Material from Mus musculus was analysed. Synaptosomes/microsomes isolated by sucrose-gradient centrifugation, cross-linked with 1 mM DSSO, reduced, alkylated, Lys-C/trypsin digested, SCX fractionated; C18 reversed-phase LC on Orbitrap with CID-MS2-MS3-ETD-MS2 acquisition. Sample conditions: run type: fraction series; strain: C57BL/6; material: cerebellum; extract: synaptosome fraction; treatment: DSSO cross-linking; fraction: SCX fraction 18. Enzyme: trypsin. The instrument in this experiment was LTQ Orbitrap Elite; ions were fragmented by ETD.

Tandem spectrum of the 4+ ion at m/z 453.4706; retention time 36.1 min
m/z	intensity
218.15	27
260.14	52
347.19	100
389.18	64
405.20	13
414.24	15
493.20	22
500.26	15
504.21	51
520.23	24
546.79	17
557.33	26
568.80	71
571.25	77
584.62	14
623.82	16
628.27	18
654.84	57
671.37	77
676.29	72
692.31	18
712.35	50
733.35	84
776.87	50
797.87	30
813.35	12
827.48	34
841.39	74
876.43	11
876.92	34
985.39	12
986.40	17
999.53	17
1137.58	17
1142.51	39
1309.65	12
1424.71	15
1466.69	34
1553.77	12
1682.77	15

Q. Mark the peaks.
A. 405.20 (y(3)), 520.23 (y(4)), 692.31 (y(6)), 260.14 (z(2)), 389.18 (z(3)), 504.21 (z(4)), 676.29 (z(6)), 813.35 (z(7)), 493.20 (z(9)^2), 571.25 (z(10)^2), 628.27 (z(11)^2), 733.35 (z(13)^2), 797.87 (z(14)^2), 218.15 (c(2)), 347.19 (c(3)), 557.33 (c(5)), 671.37 (c(6)), 827.48 (c(7)), 414.24 (c(7)^2), 999.53 (c(9)), 500.26 (c(9)^2), 568.80 (c(10)^2), 654.84 (c(12)^2), 712.35 (c(13)^2), 776.87 (c(14)^2), 841.39 (c(15)^2), 1142.51 (z(10)+1), 1466.69 (z(13)+1), 1682.77 (z(15)+1)

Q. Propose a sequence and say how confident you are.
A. ISEIPNRDGHATDEEK, probability 99%

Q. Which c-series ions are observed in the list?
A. c2, c3, c5, c6, c7, c9, c10, c12, c13, c14 and c15.

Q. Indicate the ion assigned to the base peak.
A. That's c(3) at m/z 347.19, in other words the first 3 residues (ISE), charge 1+.

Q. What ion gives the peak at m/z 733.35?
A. Peak m/z 733.35 -> z(13)^2: the last 13 residues (IPNRDGHATDEEK), charge 2+.